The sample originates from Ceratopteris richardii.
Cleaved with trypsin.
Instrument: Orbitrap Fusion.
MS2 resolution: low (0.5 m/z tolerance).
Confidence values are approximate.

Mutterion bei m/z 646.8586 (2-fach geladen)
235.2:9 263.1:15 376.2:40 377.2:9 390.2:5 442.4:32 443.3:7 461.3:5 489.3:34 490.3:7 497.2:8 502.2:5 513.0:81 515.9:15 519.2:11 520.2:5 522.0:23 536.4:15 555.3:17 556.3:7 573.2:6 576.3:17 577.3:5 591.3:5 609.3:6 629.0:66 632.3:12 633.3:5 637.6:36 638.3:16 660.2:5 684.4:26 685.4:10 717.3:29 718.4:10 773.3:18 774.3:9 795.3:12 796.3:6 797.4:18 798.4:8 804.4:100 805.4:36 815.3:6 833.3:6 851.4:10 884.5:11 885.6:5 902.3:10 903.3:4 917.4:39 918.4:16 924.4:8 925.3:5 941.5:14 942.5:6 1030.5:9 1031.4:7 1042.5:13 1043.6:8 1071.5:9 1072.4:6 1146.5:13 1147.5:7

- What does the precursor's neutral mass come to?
  Multiplying (m/z − 1.00728) by 2 gives a neutral mass of 1291.703 Da.

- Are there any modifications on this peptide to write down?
  Negative.

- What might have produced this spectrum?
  {"YSTGSLELPVVK": 0.99}

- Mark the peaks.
  390.2 (y7-H2O++), 442.4 (y4+), 443.3 (y4+ M+1), 513.0 (y10-H2O++), 522.0 (y10++), 555.3 (y5+), 556.3 (y5+ M+1), 591.3 (b6-H2O+), 609.3 (b6+), 637.6 (precursor-H2O++), 684.4 (y6+), 685.4 (y6+ M+1), 797.4 (y7+), 798.4 (y7+ M+1), 833.3 (b8-H2O+), 851.4 (b8+), 884.5 (y8+), 885.6 (y8+ M+1), 924.4 (y9-NH3+), 925.3 (y9-NH3+ M+1), 941.5 (y9+), 942.5 (y9+ M+1), 1042.5 (y10+), 1043.6 (y10+ M+1), 1146.5 (b11+), 1147.5 (b11+ M+1)